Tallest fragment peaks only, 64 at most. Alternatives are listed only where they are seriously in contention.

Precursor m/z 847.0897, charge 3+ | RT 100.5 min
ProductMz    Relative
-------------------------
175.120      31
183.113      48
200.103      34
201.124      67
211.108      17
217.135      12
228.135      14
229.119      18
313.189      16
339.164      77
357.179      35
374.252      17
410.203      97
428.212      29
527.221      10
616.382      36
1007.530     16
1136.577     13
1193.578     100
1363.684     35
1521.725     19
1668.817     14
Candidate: EVQAMIQAFGTGIGEEFDIEKAR [firm, 99%]
Mods: none
Formula: C111H175N29O37S
Calculated mass: 2538.2424 Da
Error: +1.9 ppm
Matched intensity: 91%
Cleavages seen: 12 of 22
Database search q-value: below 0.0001
From protein: DNA gyrase subunit B (gyrB, A0AAJ5VBE1)
Location: 515-537
Precursor neutral mass: 2538.247 Da
Order not shown by the fragments: E1-V2, M5-A8, G10-T11, G12-I13, E16-D18, I19-E20, K21-A22
Fragment ions: 175.120 is y1 | 200.103 is int(QA) | 201.124 is a2 | 211.108 is b2-H2O | 228.135 is int(VQ) | 229.119 is b2 | 313.189 is int(IQA) | 339.164 is b3-H2O | 357.179 is b3 | 374.252 is y3 | 410.203 is b4-H2O | 428.212 is b4 | 616.382 is y5 | 1007.530 is y8 | 1136.577 is y9 | 1193.578 is y10 | 1363.684 is y12 | 1521.725 is y14 | 1668.817 is y15

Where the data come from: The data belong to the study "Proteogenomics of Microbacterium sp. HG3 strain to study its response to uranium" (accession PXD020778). Species of origin: Microbacterium sp. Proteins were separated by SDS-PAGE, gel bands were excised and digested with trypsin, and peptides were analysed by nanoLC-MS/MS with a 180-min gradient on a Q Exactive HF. Recorded for this sample: strain: HG3. Proteolysis: trypsin. The instrument in this experiment was Q Exactive HF.